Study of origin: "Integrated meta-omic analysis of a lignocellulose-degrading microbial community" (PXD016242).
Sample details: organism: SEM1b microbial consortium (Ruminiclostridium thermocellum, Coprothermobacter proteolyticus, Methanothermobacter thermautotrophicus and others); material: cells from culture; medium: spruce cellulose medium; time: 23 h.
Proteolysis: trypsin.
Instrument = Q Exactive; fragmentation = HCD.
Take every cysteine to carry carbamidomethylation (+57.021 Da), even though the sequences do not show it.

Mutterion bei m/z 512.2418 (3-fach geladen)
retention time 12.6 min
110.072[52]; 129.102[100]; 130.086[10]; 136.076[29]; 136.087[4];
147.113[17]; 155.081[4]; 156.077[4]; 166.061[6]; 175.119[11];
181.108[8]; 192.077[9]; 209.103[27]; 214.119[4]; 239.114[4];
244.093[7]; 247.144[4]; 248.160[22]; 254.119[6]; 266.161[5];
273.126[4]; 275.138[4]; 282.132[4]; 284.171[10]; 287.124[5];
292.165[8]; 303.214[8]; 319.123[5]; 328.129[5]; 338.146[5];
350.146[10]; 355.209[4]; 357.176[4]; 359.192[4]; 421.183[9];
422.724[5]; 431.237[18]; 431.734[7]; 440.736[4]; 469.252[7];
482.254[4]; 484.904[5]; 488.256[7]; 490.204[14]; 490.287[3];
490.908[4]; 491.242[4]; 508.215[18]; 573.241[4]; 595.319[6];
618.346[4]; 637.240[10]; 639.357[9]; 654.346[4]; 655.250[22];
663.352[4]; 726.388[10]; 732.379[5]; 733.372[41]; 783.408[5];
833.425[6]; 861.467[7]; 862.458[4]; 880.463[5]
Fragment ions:
110.072 → immonium H
129.102 → y1-H2O+
130.086 → y1-NH3+
147.113 → y1+
266.161 → y2-H2O+
284.171 → y2+
319.123 → b6-H2O++
328.129 → b6++
350.146 → b3+
355.209 → y3+
421.183 → b4+
431.734 → y9-H2O++
440.736 → y9++
469.252 → y4+
490.204 → b5-H2O+
490.908 → parent-CH4SO+++
491.242 → parent-CH4SO+++ 13C
508.215 → b5+
637.240 → b6-H2O+
639.357 → y6+
655.250 → b6+
726.388 → y7+
783.408 → y8+
862.458 → y9-H2O+
880.463 → y9+
Peptide: (pyro)-QTHASM(ox)PGSGINAHK (prob. 99%)
PTMs: cyclisation to pyroglutamate on the N-terminus and oxidation on M6
Precursor error: +2.7 ppm
Cleavages seen: 11 of 14
From protein: Succinyl-diaminopimelate desuccinylase (COPRO5265_0246, B5Y767)
Residues: 212-226
Protein's organism: Coprothermobacter proteolyticus
Residues the ladder does not order: Q1-H3, G10-I11